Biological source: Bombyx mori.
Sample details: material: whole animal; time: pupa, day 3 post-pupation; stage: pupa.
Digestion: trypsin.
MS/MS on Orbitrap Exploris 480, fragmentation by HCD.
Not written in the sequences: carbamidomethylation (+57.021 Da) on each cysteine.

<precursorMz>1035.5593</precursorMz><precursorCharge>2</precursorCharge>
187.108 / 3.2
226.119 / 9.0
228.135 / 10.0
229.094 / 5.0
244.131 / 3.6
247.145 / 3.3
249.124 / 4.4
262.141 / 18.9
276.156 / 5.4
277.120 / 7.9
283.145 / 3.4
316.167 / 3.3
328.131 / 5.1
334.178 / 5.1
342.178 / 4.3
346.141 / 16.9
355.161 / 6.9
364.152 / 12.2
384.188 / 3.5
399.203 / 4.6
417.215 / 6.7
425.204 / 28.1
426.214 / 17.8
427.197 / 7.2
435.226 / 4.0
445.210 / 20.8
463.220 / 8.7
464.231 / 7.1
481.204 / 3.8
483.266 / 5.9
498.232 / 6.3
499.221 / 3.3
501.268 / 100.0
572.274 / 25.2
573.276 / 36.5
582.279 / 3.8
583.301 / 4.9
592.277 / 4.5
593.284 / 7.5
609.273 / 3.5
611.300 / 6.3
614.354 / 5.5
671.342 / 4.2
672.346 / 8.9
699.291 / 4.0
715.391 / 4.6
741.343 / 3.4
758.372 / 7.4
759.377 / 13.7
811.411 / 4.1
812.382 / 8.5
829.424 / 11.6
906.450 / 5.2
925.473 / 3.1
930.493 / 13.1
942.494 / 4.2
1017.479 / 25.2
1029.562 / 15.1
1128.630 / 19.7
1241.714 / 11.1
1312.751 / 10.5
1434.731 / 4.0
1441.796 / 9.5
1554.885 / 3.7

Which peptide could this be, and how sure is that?
INNSSLEAIVVTNTIPQEK
Probability correct: 0.99

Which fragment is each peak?
mz,ion
276.156,y2 +EK
501.268,y4 +PQ
614.354,y5 +I
930.493,y8 +TNT
1029.562,y9 +V
1128.630,y10 +V
1241.714,y11 +I
1312.751,y12 +A
1441.796,y13 +E
1554.885,y14 +L
228.135,b2 +IN
342.178,b3 +N
758.372,b7
942.494,b9 +AI
498.232,b5-H2O
499.221,b5-NH3
741.343,b7-NH3
812.382,b8-NH3
925.473,b9-NH3
355.161,int(PQE)